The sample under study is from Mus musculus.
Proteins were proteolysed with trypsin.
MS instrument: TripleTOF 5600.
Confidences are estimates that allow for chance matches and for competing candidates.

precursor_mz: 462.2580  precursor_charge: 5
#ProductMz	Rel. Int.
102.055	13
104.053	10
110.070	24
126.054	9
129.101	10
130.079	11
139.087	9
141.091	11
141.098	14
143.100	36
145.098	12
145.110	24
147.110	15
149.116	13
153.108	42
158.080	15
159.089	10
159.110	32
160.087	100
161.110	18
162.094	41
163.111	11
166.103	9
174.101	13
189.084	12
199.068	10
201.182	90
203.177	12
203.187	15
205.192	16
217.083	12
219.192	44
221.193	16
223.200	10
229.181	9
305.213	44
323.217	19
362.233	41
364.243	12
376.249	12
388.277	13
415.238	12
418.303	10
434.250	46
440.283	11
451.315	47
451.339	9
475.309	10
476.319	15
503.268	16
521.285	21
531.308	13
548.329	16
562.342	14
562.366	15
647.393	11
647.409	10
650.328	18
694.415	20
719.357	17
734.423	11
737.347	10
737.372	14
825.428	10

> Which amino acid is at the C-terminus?
Lysine, K.

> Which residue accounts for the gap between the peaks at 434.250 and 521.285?
Observed 87.035, residue mass 87.032, matched to serine (S).

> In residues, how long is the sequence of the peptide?
Number of residues: 12.

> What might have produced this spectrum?
[+304.2054]-ESESVDK[+304.2054]VMDQK[+304.2054]
Estimated probability: 99%
Alternatives: n/a

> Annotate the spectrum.
102.055 [immonium E]; 104.053 [immonium M]; 305.213 [intact tag]; 434.250 [b(1)+]; 451.315 [y(1)+]; 503.268 [b(2)-H2O+]; 521.285 [b(2)+]; 562.342 [y(2)-NH3+]; 650.328 [b(3)+]; 694.415 [y(3)+]; 719.357 [b(4)-H2O+]; 737.372 [b(4)+]; 825.428 [y(4)+]

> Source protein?
Heterogeneous nuclear ribonucleoprotein D0 (Hnrnpd, Q60668), residues 147 to 158.

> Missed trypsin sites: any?
1 missed: after K7.